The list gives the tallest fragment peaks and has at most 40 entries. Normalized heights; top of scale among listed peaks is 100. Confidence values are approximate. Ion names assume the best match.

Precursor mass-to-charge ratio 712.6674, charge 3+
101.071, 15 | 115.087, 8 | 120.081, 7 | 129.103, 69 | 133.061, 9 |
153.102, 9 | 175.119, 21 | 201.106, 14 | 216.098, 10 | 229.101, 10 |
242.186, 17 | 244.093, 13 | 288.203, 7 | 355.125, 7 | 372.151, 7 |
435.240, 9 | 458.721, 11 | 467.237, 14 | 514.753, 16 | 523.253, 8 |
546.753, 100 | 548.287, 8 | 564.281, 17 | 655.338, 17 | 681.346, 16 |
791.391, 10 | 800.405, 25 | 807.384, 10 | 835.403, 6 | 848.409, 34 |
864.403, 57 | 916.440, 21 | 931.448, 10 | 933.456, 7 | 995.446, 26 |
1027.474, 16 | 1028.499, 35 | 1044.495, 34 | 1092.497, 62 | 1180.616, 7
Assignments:
- 175.119: y1 +R
- 288.203: y2 +I
- 435.240: y3 +M(ox)
- 564.281: y4 +E
- 807.384: y6 +GW
- 864.403: y7 +G
- 995.446: y8 +M
- 1092.497: y9 +P
- 546.753: y9(2+)
- 242.186: b2 +LK
- 916.440: b8
- 458.721: b8(2+)
- 1044.495: b9 +Q
- 800.405: y7-CH4SO
- 931.448: y8-CH4SO
- 1028.499: y9-CH4SO
- 514.753: y9-CH4SO(2+)
- 655.338: b6-H2O
- 1027.474: b9-NH3
- 201.106: int(PM-CO)
- 216.098: int(NT)
- 229.101: int(PM)
- 244.093: int(QD)
- 372.151: int(QDQ)
- 101.071: Q immonium
Peptide: LKNTSEQDQPMGGWEM(ox)IR 98%
Formula: C89H142N26O31S2
Calculated mass: 2134.9776 Da
Precursor error: +1.3 ppm
Cleavages seen: 10 of 17
Precursor neutral mass: 2134.980 Da
Order not shown by the fragments: L1-K2, N3-D8, G13-W14

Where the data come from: In terms of species, the sample is from Homo sapiens. Experimental condition: strain: K562; material: nuclear fraction; extract: total protein; method: nanoLC-MS/MS Q Exactive Plus, data-dependent. Proteins were proteolysed with trypsin. Fragmentation was done with HCD.